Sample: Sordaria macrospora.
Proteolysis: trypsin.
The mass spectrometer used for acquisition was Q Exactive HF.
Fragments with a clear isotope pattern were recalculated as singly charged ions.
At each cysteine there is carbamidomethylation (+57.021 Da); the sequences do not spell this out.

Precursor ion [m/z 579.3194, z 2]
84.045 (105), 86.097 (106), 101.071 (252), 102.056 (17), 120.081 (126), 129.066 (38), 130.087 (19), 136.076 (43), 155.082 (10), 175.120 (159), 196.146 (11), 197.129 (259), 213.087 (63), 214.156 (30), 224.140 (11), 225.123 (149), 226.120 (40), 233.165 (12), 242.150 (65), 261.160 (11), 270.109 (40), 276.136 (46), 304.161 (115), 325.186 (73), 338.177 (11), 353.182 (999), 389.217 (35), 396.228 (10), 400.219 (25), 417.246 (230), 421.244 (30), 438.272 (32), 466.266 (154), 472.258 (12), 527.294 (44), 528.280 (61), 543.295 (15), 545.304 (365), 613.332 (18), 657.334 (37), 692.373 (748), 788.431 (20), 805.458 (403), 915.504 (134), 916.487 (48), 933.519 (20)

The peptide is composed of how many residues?
Peptide length = 9 residues.

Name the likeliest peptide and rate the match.
[-17.0265]-QIQLFQLER (near certain, 99%)

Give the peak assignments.
84.045 = a1; 86.097 = immonium L/I; 101.071 = immonium Q; 102.056 = immonium E; 120.081 = immonium F; 175.120 = y1; 197.129 = a2; 214.156 = internal IQ-CO; 225.123 = b2; 233.165 = internal LF-CO; 242.150 = internal IQ; 261.160 = internal LF; 276.136 = internal FQ; 304.161 = y2; 325.186 = a3; 338.177 = y5-NH3(2+); 353.182 = b3; 389.217 = internal QLF; 400.219 = y3-NH3; 417.246 = y3; 438.272 = a4; 466.266 = b4; 527.294 = y4-H2O; 528.280 = y4-NH3; 545.304 = y4; 613.332 = b5; 692.373 = y5; 788.431 = y6-NH3; 805.458 = y6; 915.504 = y7-H2O; 916.487 = y7-NH3; 933.519 = y7

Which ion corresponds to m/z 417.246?
m/z 417.246 is y3: the last 3 residues (LER), charge 1+.

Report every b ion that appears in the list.
b2, b3, b4 and b5.

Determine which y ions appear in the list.
y1, y2, y3, y4, y5, y6 and y7.

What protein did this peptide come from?
Thioredoxin domain-containing protein (SMACR_01003, A0A8S8ZHF7), residues 582 to 590.